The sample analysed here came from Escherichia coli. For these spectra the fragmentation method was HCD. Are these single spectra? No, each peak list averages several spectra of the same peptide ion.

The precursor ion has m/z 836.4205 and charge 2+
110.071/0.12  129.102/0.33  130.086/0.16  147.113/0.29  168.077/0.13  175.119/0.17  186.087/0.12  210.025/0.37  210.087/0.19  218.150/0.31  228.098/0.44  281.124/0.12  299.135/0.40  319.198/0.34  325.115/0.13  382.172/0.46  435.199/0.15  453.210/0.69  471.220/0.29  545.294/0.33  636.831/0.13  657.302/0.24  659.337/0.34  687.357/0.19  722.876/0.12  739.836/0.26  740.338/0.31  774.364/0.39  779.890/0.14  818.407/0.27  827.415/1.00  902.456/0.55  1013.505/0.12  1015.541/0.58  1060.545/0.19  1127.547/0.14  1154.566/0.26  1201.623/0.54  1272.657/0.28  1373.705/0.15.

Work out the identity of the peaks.
prec-H2O++ at 827.415, b5-H2O at 453.210, y9 at 1015.541, y8 at 902.456, y10 at 1201.623, b4-H2O at 382.172, b2 at 228.098, b3 at 299.135, y7 at 774.364, y6 at 659.337, y3 at 319.198, y5 at 545.294, y1-H2O at 129.102, y2 at 218.150, y1 at 147.113, b5 at 471.220, y11 at 1272.657, b6 at 657.302, b2-H2O at 210.087, y12++ at 687.357, y1-NH3 at 130.086, y12 at 1373.705, y14++ at 779.890, b10 at 1127.547, y11++ at 636.831, int. NA at 186.087, y13++ at 722.876, b9 at 1013.505, b3-H2O at 281.124

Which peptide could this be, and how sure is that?
(+42.01)-ANATAWLKDNPETAK
Chance of being right: 0.99
Other possibilities: none